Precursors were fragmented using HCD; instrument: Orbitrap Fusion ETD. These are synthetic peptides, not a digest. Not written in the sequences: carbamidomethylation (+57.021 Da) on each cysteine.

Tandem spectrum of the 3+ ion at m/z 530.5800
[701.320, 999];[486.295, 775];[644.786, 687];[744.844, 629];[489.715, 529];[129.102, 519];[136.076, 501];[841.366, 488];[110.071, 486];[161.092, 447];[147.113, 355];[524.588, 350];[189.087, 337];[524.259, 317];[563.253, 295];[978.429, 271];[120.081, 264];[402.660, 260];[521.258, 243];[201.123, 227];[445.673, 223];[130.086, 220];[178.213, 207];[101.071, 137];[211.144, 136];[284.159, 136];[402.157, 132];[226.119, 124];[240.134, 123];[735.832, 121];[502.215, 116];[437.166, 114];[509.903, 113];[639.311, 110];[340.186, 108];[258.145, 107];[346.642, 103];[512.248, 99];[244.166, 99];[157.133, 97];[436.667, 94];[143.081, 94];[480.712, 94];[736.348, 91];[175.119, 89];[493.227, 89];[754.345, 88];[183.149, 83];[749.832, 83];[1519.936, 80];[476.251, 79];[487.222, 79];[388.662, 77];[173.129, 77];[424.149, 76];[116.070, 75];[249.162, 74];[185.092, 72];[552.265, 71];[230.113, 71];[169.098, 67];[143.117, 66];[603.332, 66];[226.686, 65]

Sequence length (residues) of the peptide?
The peptide has 13 residues.

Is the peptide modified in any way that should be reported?
None.

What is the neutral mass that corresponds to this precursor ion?
The neutral mass is 1588.718 Da, from (m/z − 1.00728) × 3.

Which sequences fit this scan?
TSLYFHSDYSQNK [99%]

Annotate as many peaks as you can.
  147.11 y1
  476.25 y4
  639.31 y5
  754.35 y6
  841.37 y7
  978.43 y8
  489.72 y8^2
  563.25 y9^2
  644.79 y10^2
  701.32 y11^2
  744.84 y12^2
  189.09 b2
  129.10 y1-H2O
  130.09 y1-NH3
  230.11 y4-NH3^2
  480.71 y8-H2O^2
  735.83 y12-H2O^2
  284.16 b3-H2O
  161.09 a2
  173.13 int(SL-CO)
  201.12 int(SL)
  101.07 imm(Q)
  110.07 imm(H)
  120.08 imm(F)
  136.08 imm(Y)

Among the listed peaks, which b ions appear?
b2.